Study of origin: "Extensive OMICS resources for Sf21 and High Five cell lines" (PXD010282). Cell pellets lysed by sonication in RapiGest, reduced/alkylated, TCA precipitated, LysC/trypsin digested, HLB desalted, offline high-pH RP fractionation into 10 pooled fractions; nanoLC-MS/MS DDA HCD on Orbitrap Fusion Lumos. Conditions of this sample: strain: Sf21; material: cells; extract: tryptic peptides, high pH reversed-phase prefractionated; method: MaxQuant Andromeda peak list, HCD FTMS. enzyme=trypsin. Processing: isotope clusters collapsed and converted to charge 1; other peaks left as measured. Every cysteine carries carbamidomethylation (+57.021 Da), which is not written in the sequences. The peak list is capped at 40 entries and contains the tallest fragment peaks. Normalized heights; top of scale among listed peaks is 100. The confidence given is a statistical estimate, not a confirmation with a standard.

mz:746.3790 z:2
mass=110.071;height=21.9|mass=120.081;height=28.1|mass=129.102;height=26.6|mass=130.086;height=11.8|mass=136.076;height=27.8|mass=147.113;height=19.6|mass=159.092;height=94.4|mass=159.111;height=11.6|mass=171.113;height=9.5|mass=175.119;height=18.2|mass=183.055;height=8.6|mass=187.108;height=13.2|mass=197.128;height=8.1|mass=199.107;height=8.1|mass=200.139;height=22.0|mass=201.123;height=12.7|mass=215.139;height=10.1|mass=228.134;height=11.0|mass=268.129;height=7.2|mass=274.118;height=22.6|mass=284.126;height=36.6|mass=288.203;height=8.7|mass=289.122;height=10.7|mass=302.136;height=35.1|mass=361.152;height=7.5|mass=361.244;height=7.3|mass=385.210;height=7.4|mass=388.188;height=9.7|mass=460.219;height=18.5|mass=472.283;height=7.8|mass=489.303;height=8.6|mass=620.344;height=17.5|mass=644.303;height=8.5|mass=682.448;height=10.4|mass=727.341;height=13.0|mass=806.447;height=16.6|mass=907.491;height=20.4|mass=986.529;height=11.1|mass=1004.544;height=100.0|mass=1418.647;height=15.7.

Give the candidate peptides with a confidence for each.
VSDWPTSVMQTIK (secure, 99%)

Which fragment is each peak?
129.10	y1-H2O
130.09	y1-NH3
147.11	y1
159.09	W immonium
159.11	a2
171.11	internal PT-CO
187.11	b2
197.13	internal TI-H2O
199.11	internal PT
215.14	internal TI
284.13	b3-H2O
302.14	b3
361.15	internal MQT
361.24	y3
385.21	internal PTSV
460.22	internal VMQT
489.30	y4
620.34	y5
644.30	internal PTSVMQ
806.45	y7
907.49	y8
986.53	y9-H2O
1004.54	y9

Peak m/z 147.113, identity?
The peak at m/z 147.113 comes from y1, that is, the last residue (K), charge 1+.

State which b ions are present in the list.
b2 and b3.

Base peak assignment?
The ion y9 accounts for m/z 1004.544: the last 9 residues (PTSVMQTIK), charge 1+.

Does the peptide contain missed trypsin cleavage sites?
No, none.